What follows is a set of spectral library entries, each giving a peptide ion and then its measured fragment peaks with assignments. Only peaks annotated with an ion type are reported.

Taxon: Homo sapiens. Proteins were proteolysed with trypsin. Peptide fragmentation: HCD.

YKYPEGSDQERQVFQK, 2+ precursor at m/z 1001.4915
129.103[543] y1-18
136.076[79] Y immonium
247.144[84] int(VF)
257.161[68] y2-18
258.145[94] y2-17
275.140[53] b2-17
275.172[89] y2
276.136[66] int(FQ)
292.166[527] b2
422.240[184] y3
437.219[150] b3-18
455.229[657] b3
486.184[79] int(PEGSD)
661.328[105] y11^2
765.865[99] y13-17^2
774.376[999] y13^2
805.470[108] y6
846.903[95] y14-18^2
847.402[117] y14-17^2
855.908[859] y14^2
864.405[59] b14^2
919.959[83] y15^2
920.453[109] y15^2 isotope
928.433[111] b15^2
928.933[162] b15^2 isotope
940.407[68] b8
992.481[70] precursor-18^2
992.981[189] precursor-17^2
1045.548[53] y8-17
1062.570[219] y8
1177.594[58] y9
1264.627[67] y10
1321.651[222] y11
1450.696[78] y12
1529.727[71] y13-18
1530.736[114] y13-18 isotope
1547.747[996] y13
1580.730[69] b13
1710.812[148] y14
1727.799[57] b14
Assignment confidence: firm, 99%

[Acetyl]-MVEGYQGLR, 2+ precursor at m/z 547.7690
84.045[36] E-18 immonium
86.097[91] L/I immonium
101.071[27] Q immonium
102.055[26] E immonium
112.087[18] R-17 immonium
136.076[99] Y immonium
146.063[52] a1
158.093[44] y1-17
174.058[94] b1
175.119[174] y1
245.132[877] a2
255.116[23] b2-18
273.127[233] b2
288.203[25] y2
328.198[18] y3-17
345.224[121] y3
349.150[15] int(GYQ)
374.174[33] a3
402.169[49] b3
456.256[51] y4-17
459.190[38] b4
473.283[112] y4
636.346[72] y5
676.341[18] y6-17
693.367[571] y6
804.399[127] y7-18
822.410[999] y7
921.479[62] y8
Assignment confidence: firm, 99%